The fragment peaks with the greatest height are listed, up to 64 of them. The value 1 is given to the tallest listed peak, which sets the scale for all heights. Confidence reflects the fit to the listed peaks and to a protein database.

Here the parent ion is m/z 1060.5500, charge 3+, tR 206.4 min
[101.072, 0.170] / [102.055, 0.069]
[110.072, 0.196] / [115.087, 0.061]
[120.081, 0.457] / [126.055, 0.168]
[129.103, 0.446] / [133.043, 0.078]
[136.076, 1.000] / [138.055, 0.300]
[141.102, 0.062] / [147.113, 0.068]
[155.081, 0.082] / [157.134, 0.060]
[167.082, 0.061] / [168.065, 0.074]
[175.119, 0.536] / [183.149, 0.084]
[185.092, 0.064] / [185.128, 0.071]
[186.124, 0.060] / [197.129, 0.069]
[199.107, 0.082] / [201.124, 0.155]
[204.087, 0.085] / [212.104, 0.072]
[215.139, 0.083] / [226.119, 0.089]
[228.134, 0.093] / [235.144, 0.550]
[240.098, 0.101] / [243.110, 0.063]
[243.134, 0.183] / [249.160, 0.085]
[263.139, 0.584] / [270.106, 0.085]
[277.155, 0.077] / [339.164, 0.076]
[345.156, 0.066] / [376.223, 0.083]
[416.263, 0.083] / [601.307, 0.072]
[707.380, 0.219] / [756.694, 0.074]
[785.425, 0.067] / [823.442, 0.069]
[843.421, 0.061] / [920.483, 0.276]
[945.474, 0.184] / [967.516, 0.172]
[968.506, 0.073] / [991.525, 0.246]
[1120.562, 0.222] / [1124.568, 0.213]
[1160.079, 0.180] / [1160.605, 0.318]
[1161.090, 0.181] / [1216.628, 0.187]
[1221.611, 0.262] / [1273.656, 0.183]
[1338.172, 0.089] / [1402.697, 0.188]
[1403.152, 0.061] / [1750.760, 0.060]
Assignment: VYLEQNLAAQDRVLC[Carbamidomethyl]ALTEANVQYAAVR as its M+1 isotope - 0.85 / VYLEQ[Deamidated]NLAAQDRVLC[Carbamidomethyl]ALTEANVQYAAVR - 0.05
Formula: C138H224N40O44S | Theoretical neutral mass: 3177.6241 Da | Share of listed intensity explained: 58% | Bond coverage: 14 of 27 | Source protein: Tyrosine-protein phosphatase non-receptor type 23 (PTPN23, Q9H3S7)
Annotated peaks, taking the likeliest candidate: immonium Q at 101.07; immonium E at 102.06; immonium C(cam) at 133.04; immonium Y at 136.08; LA-CO internal at 157.13; y1 at 175.12; LA internal at 185.13; LT-H2O internal at 197.13; LT internal at 215.14; NL internal at 228.13; a2 at 235.14; LE internal at 243.13; YL-CO internal at 249.16; b2 at 263.14; YL internal at 277.16; LC[Carbamidomethyl]A internal at 345.16; b3 at 376.22; y4 at 416.26; y6 at 707.38; b7-NH3 at 843.42; y8 at 920.48; y17(2+) at 967.52; y9 at 991.53; y10 at 1120.56; y20(2+) at 1124.57; y21(2+) at 1160.08; y22(2+) at 1216.63; y11 at 1221.61; y23(2+) at 1273.66

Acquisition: The sample was prepared from Homo sapiens. Experimental condition: material: primary fibroblasts; treatment: untreated control; extract: cytoplasmic fraction; method: LC-MS/MS data-dependent, Q Exactive, label-free. Enzymatic digestion was performed using trypsin. MS2 fragmentation method: HCD.